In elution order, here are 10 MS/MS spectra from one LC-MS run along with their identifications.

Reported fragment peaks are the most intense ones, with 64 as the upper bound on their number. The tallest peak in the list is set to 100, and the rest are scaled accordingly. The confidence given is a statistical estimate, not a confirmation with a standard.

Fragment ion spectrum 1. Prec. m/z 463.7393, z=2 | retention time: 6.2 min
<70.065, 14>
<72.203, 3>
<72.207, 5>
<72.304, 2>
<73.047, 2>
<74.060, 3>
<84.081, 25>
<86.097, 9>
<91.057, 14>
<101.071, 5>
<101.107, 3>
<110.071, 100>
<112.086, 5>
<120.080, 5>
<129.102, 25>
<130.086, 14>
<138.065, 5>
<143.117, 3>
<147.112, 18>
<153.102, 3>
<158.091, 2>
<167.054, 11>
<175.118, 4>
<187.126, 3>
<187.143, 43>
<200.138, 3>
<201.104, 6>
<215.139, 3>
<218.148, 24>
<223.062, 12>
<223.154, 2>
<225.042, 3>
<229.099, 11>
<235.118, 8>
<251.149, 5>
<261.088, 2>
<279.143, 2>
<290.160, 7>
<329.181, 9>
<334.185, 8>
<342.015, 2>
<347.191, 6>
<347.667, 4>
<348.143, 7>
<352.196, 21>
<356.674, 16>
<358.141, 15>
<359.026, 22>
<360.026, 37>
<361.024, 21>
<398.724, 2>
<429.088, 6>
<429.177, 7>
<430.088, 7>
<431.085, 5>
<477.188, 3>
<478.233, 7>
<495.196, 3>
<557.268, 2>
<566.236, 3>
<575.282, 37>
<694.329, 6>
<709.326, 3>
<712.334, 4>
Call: TLHPMEAK (99%)
Modified residues: none
Molecular formula: C40H67N11O12S
Share of listed intensity explained: 69%
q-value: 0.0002
Protein's organism: Nitrospira moscoviensis
Observed mass: 925.464 Da
Interpreted peaks:
  70.07 P immonium
  74.06 a1
  84.08 K-17 immonium
  86.10 L/I immonium
  101.11 K immonium
  110.07 H immonium
  129.10 y1-18
  130.09 y1-17
  147.11 y1
  187.14 a2
  200.14 y2-18
  201.10 int PM-28
  215.14 b2
  218.15 y2
  223.15 int LH-28
  229.10 int PM
  235.12 int HP
  251.15 int LH
  261.09 int ME
  279.14 y5-18^2+
  329.18 y3-18
  334.19 b3-18
  347.19 y3
  347.67 y6-18^2+
  352.20 b3
  356.67 y6^2+
  358.14 int PME
  429.18 int PMEA
  478.23 y4
  495.20 int HPME
  557.27 y5-18
  575.28 y5
  694.33 y6-18
  709.33 b6
  712.33 y6

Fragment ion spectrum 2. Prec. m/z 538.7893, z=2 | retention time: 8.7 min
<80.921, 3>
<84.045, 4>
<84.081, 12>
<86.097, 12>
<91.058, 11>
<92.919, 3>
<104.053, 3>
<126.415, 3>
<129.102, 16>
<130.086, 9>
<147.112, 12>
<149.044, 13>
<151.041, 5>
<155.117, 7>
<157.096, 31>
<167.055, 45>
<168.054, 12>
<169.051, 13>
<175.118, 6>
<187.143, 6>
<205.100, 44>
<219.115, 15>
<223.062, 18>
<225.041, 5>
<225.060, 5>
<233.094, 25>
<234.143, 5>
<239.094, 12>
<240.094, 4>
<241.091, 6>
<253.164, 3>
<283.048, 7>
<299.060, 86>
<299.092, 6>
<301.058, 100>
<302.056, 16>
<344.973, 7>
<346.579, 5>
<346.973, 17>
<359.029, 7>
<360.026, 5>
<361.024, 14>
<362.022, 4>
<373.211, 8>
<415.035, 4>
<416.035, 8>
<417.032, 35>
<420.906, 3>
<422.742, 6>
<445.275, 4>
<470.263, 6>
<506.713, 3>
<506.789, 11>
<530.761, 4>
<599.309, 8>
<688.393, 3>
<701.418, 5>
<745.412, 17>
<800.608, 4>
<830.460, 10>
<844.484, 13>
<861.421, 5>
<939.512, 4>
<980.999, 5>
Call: TMVGKDAQVK (99%)
Modified residues: none
Molecular formula: C45H81N13O15S
Share of listed intensity explained: 22%
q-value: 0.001
Protein's organism: Nitrospira moscoviensis
Observed mass: 1075.564 Da
Interpreted peaks:
  84.05 Q-17 immonium
  84.08 K-17 immonium
  104.05 M immonium
  129.10 y1-18
  130.09 y1-17
  147.11 y1
  205.10 a2
  233.09 b2
  373.21 y7^2+
  422.74 y8^2+
  445.28 y4
  688.39 y6
  745.41 y7
  844.48 y8

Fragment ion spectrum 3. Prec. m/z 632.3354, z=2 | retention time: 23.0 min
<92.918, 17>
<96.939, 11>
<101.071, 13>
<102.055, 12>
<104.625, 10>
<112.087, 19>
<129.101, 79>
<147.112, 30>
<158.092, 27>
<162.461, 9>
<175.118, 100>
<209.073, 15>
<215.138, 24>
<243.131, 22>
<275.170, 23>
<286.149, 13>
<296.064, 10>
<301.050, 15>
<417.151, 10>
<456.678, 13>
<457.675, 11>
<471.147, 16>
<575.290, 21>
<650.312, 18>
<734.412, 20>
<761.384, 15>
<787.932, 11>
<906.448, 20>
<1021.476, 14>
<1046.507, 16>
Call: TREGAFVVEGAK (90%)
Modified residues: none
Molecular formula: C55H90N16O18
Share of listed intensity explained: 31%
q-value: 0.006
Protein's organism: Nitrospira moscoviensis
Observed mass: 1262.656 Da
Interpreted peaks:
  102.06 E immonium
  112.09 R-17 immonium
  129.10 y1-18
  147.11 y1
  275.17 y3
  761.38 b7
  1046.51 b10

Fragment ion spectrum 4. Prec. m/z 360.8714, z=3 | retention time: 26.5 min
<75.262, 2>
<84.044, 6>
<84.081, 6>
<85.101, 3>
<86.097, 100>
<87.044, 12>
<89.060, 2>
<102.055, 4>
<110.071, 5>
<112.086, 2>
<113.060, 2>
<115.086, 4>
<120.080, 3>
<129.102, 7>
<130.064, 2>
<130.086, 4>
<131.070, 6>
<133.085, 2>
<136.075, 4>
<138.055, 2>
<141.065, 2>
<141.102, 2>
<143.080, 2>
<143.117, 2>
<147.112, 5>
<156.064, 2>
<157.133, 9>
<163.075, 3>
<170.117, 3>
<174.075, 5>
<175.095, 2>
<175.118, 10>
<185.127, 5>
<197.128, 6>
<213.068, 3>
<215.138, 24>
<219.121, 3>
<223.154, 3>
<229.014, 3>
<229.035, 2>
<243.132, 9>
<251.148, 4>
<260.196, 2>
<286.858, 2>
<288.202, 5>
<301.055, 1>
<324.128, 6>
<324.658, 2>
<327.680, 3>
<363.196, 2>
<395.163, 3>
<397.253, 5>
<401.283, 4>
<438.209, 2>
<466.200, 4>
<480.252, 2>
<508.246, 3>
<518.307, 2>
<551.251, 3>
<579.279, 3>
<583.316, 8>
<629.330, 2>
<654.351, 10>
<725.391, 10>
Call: IELAAGEHIK (99%)
Modified residues: none
Molecular formula: C48H81N13O15
Share of listed intensity explained: 67%
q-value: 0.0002
Protein's organism: Nitrospira moscoviensis
Observed mass: 1079.592 Da
Interpreted peaks:
  84.04 E-18 immonium
  84.08 K-17 immonium
  86.10 L/I immonium
  102.06 E immonium
  110.07 H immonium
  115.09 int AA-28
  129.10 y1-18
  130.09 y1-17
  143.08 int AA
  147.11 y1
  157.13 int LA-28
  185.13 int LA
  215.14 a2
  223.15 int HI-28
  243.13 b2
  251.15 int HI
  260.20 y2
  324.13 int GEH
  327.68 y6^2+
  363.20 y7^2+
  395.16 int AGEH
  397.25 y3
  583.32 y5
  654.35 y6
  725.39 y7

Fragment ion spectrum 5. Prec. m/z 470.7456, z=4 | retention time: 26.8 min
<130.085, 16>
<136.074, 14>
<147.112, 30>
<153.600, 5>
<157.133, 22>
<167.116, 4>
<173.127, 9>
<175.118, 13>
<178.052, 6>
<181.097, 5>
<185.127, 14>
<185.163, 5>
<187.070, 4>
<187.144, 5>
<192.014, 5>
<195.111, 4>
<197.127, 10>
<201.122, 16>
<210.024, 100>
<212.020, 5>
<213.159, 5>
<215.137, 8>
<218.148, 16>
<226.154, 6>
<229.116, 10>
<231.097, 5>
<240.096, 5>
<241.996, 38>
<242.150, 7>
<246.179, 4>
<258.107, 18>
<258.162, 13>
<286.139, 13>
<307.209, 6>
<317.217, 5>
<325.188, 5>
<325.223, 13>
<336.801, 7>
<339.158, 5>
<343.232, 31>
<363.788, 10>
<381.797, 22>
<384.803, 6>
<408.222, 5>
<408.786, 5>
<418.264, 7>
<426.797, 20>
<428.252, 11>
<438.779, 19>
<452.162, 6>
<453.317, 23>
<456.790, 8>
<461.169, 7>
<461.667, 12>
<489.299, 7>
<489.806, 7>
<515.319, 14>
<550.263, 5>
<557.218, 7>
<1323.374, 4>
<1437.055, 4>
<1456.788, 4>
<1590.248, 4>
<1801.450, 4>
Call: KLTEQDYKETEPTVAK (90%)
Modified residues: none
Molecular formula: C82H134N20O30
Share of listed intensity explained: 24%
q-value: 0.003
Protein's organism: Nitrospira moscoviensis
Observed mass: 1878.953 Da
Interpreted peaks:
  130.09 y1-17
  136.07 Y immonium
  147.11 y1
  201.12 y2-17
  218.15 y2
  258.16 y5^2+
  317.22 y3
  325.22 b3-18
  343.23 b3
  418.26 y4
  515.32 y5

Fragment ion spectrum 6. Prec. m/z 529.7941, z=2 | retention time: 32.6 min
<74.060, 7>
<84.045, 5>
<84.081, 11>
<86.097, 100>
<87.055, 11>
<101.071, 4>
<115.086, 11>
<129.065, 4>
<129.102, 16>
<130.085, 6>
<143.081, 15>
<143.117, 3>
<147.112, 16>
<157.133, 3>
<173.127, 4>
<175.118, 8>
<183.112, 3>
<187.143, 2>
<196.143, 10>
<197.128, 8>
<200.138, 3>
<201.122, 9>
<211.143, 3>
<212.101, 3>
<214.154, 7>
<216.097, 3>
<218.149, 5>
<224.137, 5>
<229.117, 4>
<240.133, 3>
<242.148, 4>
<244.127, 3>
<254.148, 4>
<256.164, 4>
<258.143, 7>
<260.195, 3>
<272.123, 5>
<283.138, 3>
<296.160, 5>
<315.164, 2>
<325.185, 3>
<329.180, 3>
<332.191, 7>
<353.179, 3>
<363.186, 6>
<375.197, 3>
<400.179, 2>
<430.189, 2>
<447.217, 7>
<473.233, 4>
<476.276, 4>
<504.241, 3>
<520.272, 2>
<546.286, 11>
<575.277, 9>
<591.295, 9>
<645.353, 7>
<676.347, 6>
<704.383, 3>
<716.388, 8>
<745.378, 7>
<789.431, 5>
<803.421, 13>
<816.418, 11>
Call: AALSAVVDNAK (99%)
Modified residues: none
Molecular formula: C45H79N13O16
Share of listed intensity explained: 59%
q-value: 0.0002
Protein's organism: Nitrospira moscoviensis
Observed mass: 1057.574 Da
Interpreted peaks:
  84.08 K-17 immonium
  86.10 L/I immonium
  87.06 N immonium
  115.09 a2
  129.10 y1-18
  130.09 y1-17
  143.08 b2
  147.11 y1
  200.14 y2-18
  201.12 y2-17
  218.15 y2
  240.13 int SAV-18
  256.16 b3
  258.14 int SAV
  315.16 y3-17
  325.19 b4-18
  332.19 y3
  400.18 int VDNA
  430.19 y4-17
  447.22 y4
  546.29 y5
  645.35 y6
  716.39 y7
  803.42 y8

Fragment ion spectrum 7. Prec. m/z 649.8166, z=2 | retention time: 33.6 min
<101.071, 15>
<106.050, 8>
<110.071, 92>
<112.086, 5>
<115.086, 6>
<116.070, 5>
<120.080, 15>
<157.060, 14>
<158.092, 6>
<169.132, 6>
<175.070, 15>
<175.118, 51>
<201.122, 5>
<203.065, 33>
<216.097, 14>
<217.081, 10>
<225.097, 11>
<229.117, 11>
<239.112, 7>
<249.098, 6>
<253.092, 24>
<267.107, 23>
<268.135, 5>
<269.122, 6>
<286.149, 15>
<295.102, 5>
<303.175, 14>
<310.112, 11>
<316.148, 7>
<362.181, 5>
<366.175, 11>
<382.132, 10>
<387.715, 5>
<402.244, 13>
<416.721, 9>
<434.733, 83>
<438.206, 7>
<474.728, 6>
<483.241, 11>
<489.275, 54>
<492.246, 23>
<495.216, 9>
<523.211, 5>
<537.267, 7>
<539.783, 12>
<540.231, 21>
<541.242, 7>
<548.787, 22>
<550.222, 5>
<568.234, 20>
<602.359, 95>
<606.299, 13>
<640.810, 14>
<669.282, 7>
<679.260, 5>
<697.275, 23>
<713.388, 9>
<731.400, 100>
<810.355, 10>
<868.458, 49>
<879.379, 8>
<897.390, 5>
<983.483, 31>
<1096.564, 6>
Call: SDLDHELSVQR (99%)
Modified residues: none
Molecular formula: C53H87N17O21
Share of listed intensity explained: 85%
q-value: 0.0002
Protein's organism: Nitrospira moscoviensis
Observed mass: 1297.619 Da
Interpreted peaks:
  101.07 Q immonium
  110.07 H immonium
  112.09 R-17 immonium
  158.09 y1-17
  175.07 a2
  175.12 y1
  201.12 int LS
  203.07 b2
  225.10 int DH-28
  229.12 int DL
  239.11 int HE-28
  249.10 int HE-18
  253.09 int DH
  267.11 int HE
  286.15 y2-17
  303.18 y2
  316.15 b3
  366.18 int LDH
  382.13 int DHE
  402.24 y3
  434.73 y7^2+
  483.24 y8-18^2+
  489.28 y4
  492.25 y8^2+
  495.22 int LDHE
  539.78 y9-18^2+
  548.79 y9^2+
  550.22 b5-18
  568.23 b5
  602.36 y5
  606.30 y10^2+
  640.81 precursor-18^2+
  669.28 a6
  679.26 b6-18
  697.28 b6
  713.39 y6-18
  731.40 y6
  810.36 b7
  868.46 y7
  879.38 b8-18
  897.39 b8
  983.48 y8
  1096.56 y9

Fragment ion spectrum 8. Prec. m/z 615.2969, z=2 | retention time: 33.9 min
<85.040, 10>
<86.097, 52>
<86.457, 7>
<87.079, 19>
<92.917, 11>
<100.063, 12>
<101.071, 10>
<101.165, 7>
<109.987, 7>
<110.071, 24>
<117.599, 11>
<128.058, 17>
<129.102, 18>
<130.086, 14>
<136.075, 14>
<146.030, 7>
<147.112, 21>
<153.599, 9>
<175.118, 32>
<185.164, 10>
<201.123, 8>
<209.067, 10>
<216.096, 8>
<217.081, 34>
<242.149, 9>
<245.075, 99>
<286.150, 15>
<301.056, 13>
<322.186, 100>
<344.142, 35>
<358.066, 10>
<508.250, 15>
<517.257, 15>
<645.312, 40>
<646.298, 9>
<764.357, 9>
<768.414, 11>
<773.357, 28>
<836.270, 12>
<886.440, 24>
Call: DEVIQHADFR (99%)
Modified residues: none
Molecular formula: C53H80N16O18
Share of listed intensity explained: 61%
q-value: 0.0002
Protein's organism: Nitrospira moscoviensis
Observed mass: 1228.579 Da
Interpreted peaks:
  86.10 L/I immonium
  101.07 Q immonium
  110.07 H immonium
  175.12 y1
  217.08 a2
  242.15 int IQ
  245.08 b2
  322.19 y2
  344.14 b3
  508.25 y4
  645.31 y5
  773.36 y6
  886.44 y7

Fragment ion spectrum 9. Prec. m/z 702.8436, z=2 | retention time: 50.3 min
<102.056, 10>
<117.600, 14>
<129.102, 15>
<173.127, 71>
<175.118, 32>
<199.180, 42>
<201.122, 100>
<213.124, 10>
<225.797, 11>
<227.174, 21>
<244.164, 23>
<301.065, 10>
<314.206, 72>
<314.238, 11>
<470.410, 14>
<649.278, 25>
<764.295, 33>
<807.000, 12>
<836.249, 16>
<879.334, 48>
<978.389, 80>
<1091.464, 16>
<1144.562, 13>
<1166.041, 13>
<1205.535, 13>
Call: SILIVDDSEEER (99%)
Modified residues: none
Molecular formula: C58H97N15O25
Share of listed intensity explained: 76%
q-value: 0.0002
Protein's organism: Nitrospira moscoviensis
Observed mass: 1403.673 Da
Interpreted peaks:
  102.06 E immonium
  173.13 a2
  175.12 y1
  199.18 int IL-28
  201.12 b2
  227.17 int IL
  314.21 b3
  649.28 y5
  764.30 y6
  879.33 y7
  978.39 y8
  1091.46 y9

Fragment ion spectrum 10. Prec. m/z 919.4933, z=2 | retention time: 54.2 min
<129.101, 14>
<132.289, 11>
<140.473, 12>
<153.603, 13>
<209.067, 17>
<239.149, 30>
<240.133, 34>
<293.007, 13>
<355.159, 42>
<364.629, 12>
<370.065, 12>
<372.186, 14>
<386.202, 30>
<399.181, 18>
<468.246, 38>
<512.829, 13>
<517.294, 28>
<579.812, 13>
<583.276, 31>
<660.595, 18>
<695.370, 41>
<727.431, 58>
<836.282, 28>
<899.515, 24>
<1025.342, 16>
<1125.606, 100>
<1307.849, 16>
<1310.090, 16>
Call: QKDLDIPEATPIIQEK (90%)
Modified residues: none
Molecular formula: C81H136N20O28
Share of listed intensity explained: 68%
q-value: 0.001
Protein's organism: Nitrospira moscoviensis
Observed mass: 1836.972 Da
Interpreted peaks:
  129.10 y1-18
  239.15 b2-18
  240.13 b2-17
  355.16 b3-17
  372.19 b3
  386.20 y3-18
  468.25 b4-17
  517.29 y4
  583.28 b5-17
  695.37 b6-18
  727.43 y6
  899.52 y8
  1125.61 y10

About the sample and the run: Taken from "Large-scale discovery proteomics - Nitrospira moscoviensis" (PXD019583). The sample was taken from Nitrospira moscoviensis. Sample details: run type: fraction series; strain: M-1; genome: NZ_CP011801.1; material: cells; medium: NOB mineral salts medium with nitrite; setting: membrane bioreactor, steady state; extract: soluble protein fraction, high pH reversed-phase fractionated; fraction: high pH fraction 2. The protease used was trypsin. The spectra were recorded on Q Exactive.